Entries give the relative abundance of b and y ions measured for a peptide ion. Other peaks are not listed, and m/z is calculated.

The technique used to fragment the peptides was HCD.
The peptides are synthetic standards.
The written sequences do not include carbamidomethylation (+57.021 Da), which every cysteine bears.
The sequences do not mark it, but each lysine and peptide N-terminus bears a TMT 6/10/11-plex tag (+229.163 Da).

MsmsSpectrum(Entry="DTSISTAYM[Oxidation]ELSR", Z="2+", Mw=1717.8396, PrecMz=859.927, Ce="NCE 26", msms=[
    (175.119,52,"y1"),
    (262.151,8,"y2"),
    (345.197,100,"b1"),
    (375.235,35,"y3"),
    (446.245,41,"b2"),
    (504.278,11,"y4"),
    (533.277,39,"b3"),
    (646.361,69,"b4"),
    (733.393,25,"b5"),
    (814.376,31,"y6"),
    (834.441,27,"b6"),
    (885.413,13,"y7"),
    (905.478,44,"b7"),
    (986.461,9,"y8"),
    (1068.541,34,"b8"),
    (1073.493,57,"y9"),
    (1186.577,21,"y10"),
    (1215.576,12,"b9"),
    (1273.609,17,"y11"),
    (1344.619,29,"b10"),
    (1374.657,44,"y12")
])

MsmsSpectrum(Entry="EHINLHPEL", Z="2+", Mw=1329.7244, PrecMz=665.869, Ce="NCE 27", msms=[
    (261.145,3,"y2"),
    (358.197,100,"y3"),
    (362.203,6,"b4++"),
    (418.745,8,"b5++"),
    (486.767,2,"y8++"),
    (487.274,48,"b6++"),
    (495.256,8,"y4"),
    (496.272,4,"b2"),
    (535.801,6,"b7++"),
    (600.322,27,"b8++"),
    (608.340,1,"y5"),
    (722.383,2,"y6"),
    (723.399,8,"b4"),
    (835.467,2,"y7"),
    (836.483,24,"b5"),
    (972.526,3,"y8"),
    (973.542,54,"b6")
])

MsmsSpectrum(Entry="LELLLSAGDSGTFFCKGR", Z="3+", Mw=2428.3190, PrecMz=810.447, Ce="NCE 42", msms=[
    (175.119,14,"y1"),
    (232.140,7,"y2"),
    (295.203,2,"y3++"),
    (343.254,42,"b1"),
    (375.218,2,"y4++"),
    (448.752,3,"y5++"),
    (472.297,100,"b2"),
    (522.287,3,"y6++"),
    (572.810,3,"y7++"),
    (585.381,76,"b3"),
    (589.398,3,"y3"),
    (601.321,5,"y8++"),
    (644.837,39,"y9++"),
    (698.465,62,"b4"),
    (702.351,2,"y10++"),
    (730.861,5,"y11++"),
    (749.429,6,"y4"),
    (766.380,4,"y12++"),
    (809.896,7,"y13++"),
    (811.549,21,"b5"),
    (866.438,4,"y14++"),
    (896.497,6,"y5"),
    (898.581,8,"b6"),
    (922.980,4,"y15++"),
    (1043.566,4,"y6"),
    (1128.111,2,"b17++"),
    (1141.667,6,"b9"),
    (1201.635,4,"y8"),
    (1288.667,8,"y9"),
    (1460.715,3,"y11"),
    (1531.752,4,"y12"),
    (1618.785,4,"y13")
])

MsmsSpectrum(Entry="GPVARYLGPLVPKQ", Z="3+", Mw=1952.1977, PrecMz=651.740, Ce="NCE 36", msms=[
    (147.076,22,"y1"),
    (287.192,8,"b1"),
    (301.197,11,"y3++"),
    (355.729,16,"b5++"),
    (437.261,3,"b6++"),
    (483.313,8,"b3"),
    (493.803,2,"b7++"),
    (504.334,6,"y2"),
    (522.314,6,"b8++"),
    (554.350,5,"b4"),
    (570.840,3,"b9++"),
    (601.387,100,"y3"),
    (627.382,27,"b10++"),
    (676.916,33,"b11++"),
    (700.456,13,"y4"),
    (725.443,3,"b12++"),
    (834.014,10,"y13++"),
    (873.514,3,"b6"),
    (910.592,6,"y6"),
    (967.614,5,"y7"),
    (1253.757,5,"b10"),
    (1352.825,19,"b11")
])

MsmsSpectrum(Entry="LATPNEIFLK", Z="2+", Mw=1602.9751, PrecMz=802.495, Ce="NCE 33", msms=[
    (343.254,51,"b1"),
    (376.276,55,"y1"),
    (414.291,65,"b2"),
    (489.360,29,"y2"),
    (515.339,97,"b3"),
    (545.329,7,"y7++"),
    (636.428,43,"y3"),
    (749.512,18,"y4"),
    (855.477,25,"b6"),
    (878.555,7,"y5"),
    (968.561,24,"b7"),
    (992.598,7,"y6"),
    (1089.651,100,"y7"),
    (1115.630,20,"b8"),
    (1190.698,29,"y8"),
    (1228.714,17,"b9"),
    (1261.735,38,"y9")
])

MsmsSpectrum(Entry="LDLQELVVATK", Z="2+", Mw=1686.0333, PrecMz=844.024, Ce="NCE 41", msms=[
    (343.254,22,"b1"),
    (376.276,33,"y1"),
    (458.281,100,"b2"),
    (477.323,29,"y2"),
    (548.361,40,"y3"),
    (571.365,25,"b3"),
    (647.429,31,"y4"),
    (699.424,34,"b4"),
    (746.497,16,"y5"),
    (828.466,66,"b5"),
    (859.581,10,"y6"),
    (941.551,46,"b6"),
    (988.624,6,"y7"),
    (1040.619,29,"b7"),
    (1116.683,4,"y8"),
    (1139.687,12,"b8"),
    (1210.724,4,"b9"),
    (1229.767,3,"y9"),
    (1344.794,2,"y10")
])